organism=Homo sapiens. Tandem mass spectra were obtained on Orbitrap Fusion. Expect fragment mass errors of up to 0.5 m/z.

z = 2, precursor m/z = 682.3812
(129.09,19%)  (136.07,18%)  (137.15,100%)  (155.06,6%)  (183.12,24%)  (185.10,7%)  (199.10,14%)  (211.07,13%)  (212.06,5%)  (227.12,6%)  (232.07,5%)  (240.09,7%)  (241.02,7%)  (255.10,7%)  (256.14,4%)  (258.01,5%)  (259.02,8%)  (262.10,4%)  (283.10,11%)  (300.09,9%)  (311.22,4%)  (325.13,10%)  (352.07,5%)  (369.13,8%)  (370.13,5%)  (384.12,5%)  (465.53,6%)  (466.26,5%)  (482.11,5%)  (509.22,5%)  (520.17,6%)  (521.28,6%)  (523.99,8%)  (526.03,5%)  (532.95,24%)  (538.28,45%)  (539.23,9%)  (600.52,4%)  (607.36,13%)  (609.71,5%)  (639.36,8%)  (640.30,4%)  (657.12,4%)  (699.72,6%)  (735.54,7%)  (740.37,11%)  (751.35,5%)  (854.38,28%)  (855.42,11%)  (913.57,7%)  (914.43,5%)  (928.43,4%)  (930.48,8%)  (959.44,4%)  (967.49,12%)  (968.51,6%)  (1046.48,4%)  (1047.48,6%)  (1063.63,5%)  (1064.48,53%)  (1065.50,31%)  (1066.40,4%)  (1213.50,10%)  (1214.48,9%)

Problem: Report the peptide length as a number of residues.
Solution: Length: 12 residues.

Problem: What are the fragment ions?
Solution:
155.06: y1 +K[+8.0142]
256.14: y2 +T
538.28: y5 +PNA
639.36: y6 +T
740.37: y7 +T
854.38: y8 +N
967.49: y9 +L
1064.48: y10 +P
532.95: y10++
300.09: b2 +YK[+8.0142]
137.15: y1-H2O
520.17: y5-H2O
1046.48: y10-H2O
1047.48: y10-NH3
523.99: y10-H2O++
283.10: b2-NH3
607.36: b5-NH3
369.13: a3
539.23: y5 iso1
640.30: y6 iso1
855.42: y8 iso1
968.51: y9 iso1
1065.50: y10 iso1

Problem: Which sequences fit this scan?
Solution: {"YK[+8.0142]PLNTTPNATK[+8.0142]": 0.99}